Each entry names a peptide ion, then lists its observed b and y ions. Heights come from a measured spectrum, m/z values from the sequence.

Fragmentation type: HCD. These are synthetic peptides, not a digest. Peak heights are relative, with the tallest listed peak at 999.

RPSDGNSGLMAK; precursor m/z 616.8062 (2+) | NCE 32
884.42 999 = b9
218.15 593 = y2
1015.46 562 = b10
147.11 500 = y1
771.34 500 = b8
1086.50 343 = b11
349.19 312 = y3
456.22 281 = b4
442.71 219 = b9^2+
386.17 125 = b8^2+
777.39 125 = y8
1076.50 94 = y11
627.28 62 = b6
462.27 31 = y4
508.23 31 = b10^2+
538.76 31 = y11^2+
543.75 31 = b11^2+
714.32 31 = b7

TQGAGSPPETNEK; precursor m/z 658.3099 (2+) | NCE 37
814.39 999 = y7
230.11 400 = b2
287.14 260 = b3
717.34 230 = y6
1086.51 210 = y11
491.25 170 = y4
958.45 140 = y9
407.70 90 = y7^2+
901.43 80 = y8
390.20 70 = y3
1029.48 50 = y10
620.29 40 = y5
147.11 30 = y1
276.16 30 = y2
358.17 30 = b4
359.17 10 = y6^2+

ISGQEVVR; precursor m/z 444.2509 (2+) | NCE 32
774.41 999 = y7
687.38 500 = y6
175.12 220 = y1
502.30 140 = y4
201.12 120 = b2
373.26 80 = y3
630.36 60 = y5
274.19 40 = y2
258.14 10 = b3

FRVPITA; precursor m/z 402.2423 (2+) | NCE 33
613.38 999 = b5
403.25 849 = b3
191.10 699 = y2
304.18 330 = b2
500.30 130 = b4
357.72 100 = b6^2+
250.65 90 = b4^2+
714.43 80 = b6
401.24 20 = y4

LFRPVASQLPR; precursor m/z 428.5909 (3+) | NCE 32
585.84 999 = y10^2+
175.12 619 = y1
272.17 579 = y2
385.26 509 = y3
600.35 500 = y5
513.31 410 = y4
684.42 400 = b6
613.38 370 = b5
512.31 310 = y9^2+
867.50 210 = y8
417.26 200 = b3
671.38 200 = y6
899.51 170 = b8
514.31 140 = b4
771.45 110 = b7
136.59 50 = y2^2+
209.13 40 = b3^2+
261.16 40 = b2
307.19 30 = b5^2+
385.73 30 = y7^2+

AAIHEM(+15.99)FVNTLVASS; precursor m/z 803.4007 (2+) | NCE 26
565.77 999 = b10^2+
622.31 899 = b11^2+
671.84 380 = b12^2+
193.08 290 = y2
1243.61 280 = b11
1130.53 240 = b10
915.44 230 = b8
1342.68 210 = b12
707.36 150 = b13^2+
264.12 140 = y3
1029.48 140 = b9
750.88 120 = b14^2+
515.24 100 = b9^2+
1413.72 100 = b13
363.19 70 = y4

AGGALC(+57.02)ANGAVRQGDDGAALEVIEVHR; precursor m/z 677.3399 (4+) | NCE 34
653.37 999 = y5
881.48 771 = y7
540.29 696 = y4
752.44 696 = y6
186.09 645 = b3
175.12 594 = y1
257.12 405 = b4
411.25 392 = y3
994.57 266 = y8
129.07 202 = b2
312.18 177 = y2
996.52 152 = y19^2+
1053.54 139 = y20^2+
1065.61 139 = y9
1089.06 139 = y21^2+
370.21 114 = b5
913.43 89 = b20^2+
932.49 89 = y17^2+
376.72 76 = y6^2+
821.37 76 = b18^2+
856.89 76 = b19^2+
327.19 63 = y5^2+
497.79 63 = y8^2+
530.24 63 = b6
1193.66 63 = y11
441.25 51 = y7^2+
772.34 51 = b9
1169.07 51 = y22^2+
533.31 38 = y9^2+
712.36 38 = y13^2+
785.85 38 = b17^2+
1308.69 38 = y12
206.13 25 = y3^2+
613.81 25 = b13^2+
804.90 25 = y15^2+
1098.55 25 = b12

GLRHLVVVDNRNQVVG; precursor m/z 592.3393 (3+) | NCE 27
800.96 999 = b14^2+
751.42 959 = b13^2+
338.72 400 = b6^2+
388.25 300 = b7^2+
175.11 230 = y2
676.43 160 = b6
437.78 120 = b8^2+
901.45 120 = y8
289.18 110 = b5^2+
1000.52 110 = y9
577.36 100 = b5
464.27 90 = b4
687.39 90 = b12^2+
775.49 80 = b7
495.30 70 = b9^2+
1099.59 70 = y10
786.42 50 = y7
989.59 40 = b9
171.11 20 = b2
500.76 20 = y9^2+
552.32 20 = b10^2+
630.37 20 = b11^2+

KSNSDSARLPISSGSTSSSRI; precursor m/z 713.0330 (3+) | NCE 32
1005.00 999 = y20^2+
961.48 450 = y19^2+
803.43 350 = y16^2+
904.46 250 = y18^2+
860.94 150 = y17^2+
968.46 150 = y10
585.32 100 = b11^2+
794.40 100 = y8
881.43 100 = y9
1178.60 100 = y12
216.13 50 = b2
480.25 50 = b9^2+
528.78 50 = b10^2+
549.30 50 = y5
650.35 50 = y6

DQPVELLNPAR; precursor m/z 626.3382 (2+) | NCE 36
1008.58 999 = y9
812.46 929 = y7
683.42 410 = y6
911.53 370 = y8
570.34 330 = y5
244.09 310 = b2
175.12 290 = y1
343.21 250 = y3
457.25 220 = y4
504.80 70 = y9^2+

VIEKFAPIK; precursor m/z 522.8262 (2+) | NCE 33
832.49 999 = y7
357.25 480 = y3
147.11 380 = y1
473.29 330 = y8^2+
703.45 310 = y6
213.16 290 = b2
575.36 280 = y5
688.40 240 = b6
428.29 190 = y4
945.58 160 = y8
416.75 100 = y7^2+
617.37 70 = b5
898.54 70 = b8
260.20 60 = y2
342.20 50 = b3
352.23 50 = y6^2+
393.23 50 = b7^2+
785.46 40 = b7
470.30 30 = b4

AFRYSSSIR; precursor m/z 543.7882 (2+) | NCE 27
175.12 999 = y1
712.36 440 = y6
912.46 320 = b8
288.20 220 = y2
549.30 210 = y5
799.37 200 = b7
375.21 190 = b3
219.11 130 = b2
462.27 60 = y4
538.28 60 = b4
434.74 50 = y7^2+
400.19 40 = b7^2+
508.27 40 = y8^2+
456.73 30 = b8^2+

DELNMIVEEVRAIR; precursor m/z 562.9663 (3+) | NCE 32
665.37 999 = y11^2+
721.91 639 = y12^2+
608.35 509 = y10^2+
245.08 490 = b2
542.83 480 = y9^2+
486.29 380 = y8^2+
175.12 110 = y1
436.75 70 = y7^2+
307.71 60 = y5^2+
358.16 50 = b3
372.23 50 = y6^2+
472.20 30 = b4
786.43 30 = y13^2+
603.24 20 = b5
614.41 20 = y5
971.56 20 = y8
359.24 10 = y3
872.49 10 = y7

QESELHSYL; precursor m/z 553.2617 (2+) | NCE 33
132.10 999 = y1
848.41 777 = y7
519.26 714 = y4
295.17 491 = y2
632.34 412 = y5
258.11 222 = b2
362.67 190 = b6^2+
487.71 190 = b8^2+
761.38 159 = y6
977.46 159 = y8
811.36 95 = b7
406.18 79 = b7^2+